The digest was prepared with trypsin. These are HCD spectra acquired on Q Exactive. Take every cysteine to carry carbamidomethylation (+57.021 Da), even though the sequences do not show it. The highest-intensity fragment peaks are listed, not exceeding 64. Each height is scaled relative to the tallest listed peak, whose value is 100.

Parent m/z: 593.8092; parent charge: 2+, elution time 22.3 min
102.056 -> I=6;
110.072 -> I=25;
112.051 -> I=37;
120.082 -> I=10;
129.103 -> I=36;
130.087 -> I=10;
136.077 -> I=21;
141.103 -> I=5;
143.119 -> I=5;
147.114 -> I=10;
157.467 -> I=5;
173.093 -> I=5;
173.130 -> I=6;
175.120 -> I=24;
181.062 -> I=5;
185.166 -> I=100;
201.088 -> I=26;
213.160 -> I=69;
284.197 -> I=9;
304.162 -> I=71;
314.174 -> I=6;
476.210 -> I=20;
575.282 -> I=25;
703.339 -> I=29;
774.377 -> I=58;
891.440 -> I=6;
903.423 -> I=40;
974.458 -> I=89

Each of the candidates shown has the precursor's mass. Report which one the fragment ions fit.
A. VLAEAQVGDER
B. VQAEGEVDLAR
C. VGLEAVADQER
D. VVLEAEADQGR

(A)

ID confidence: 99%
Peak identities: a2 at 185.166, y9 at 974.458, y2 at 304.162, b2 at 213.160, y7 at 774.377, y8 at 903.423, y6 at 703.339, int. AE at 201.088, y5 at 575.282, y1 at 175.120, y4 at 476.210, b3 at 284.197, E immonium at 102.056, int. LAE at 314.174, int. AE-CO at 173.093